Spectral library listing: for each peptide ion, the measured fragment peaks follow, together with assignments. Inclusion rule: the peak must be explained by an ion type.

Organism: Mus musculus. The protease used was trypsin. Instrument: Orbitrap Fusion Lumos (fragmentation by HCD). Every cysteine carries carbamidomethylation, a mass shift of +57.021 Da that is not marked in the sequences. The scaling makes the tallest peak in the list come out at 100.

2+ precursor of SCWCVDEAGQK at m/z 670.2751
129.102 5 y1-H2O
130.086 3 y1-NH3
147.113 9 y1
159.092 22 immonium W
220.075 12 a2
248.071 59 b2
258.145 6 y2-NH3
319.122 7 int CW-CO
332.193 8 y3
347.118 8 int CW
403.230 11 y4
434.150 8 b3
532.279 13 y5
538.233 4 y9-NH3^2
546.742 11 y9^2
594.183 6 b4
626.765 8 y10^2
647.302 35 y6
746.372 35 y7
889.383 8 y8-NH3
906.399 73 y8
1092.481 100 y9
Probability: 0.99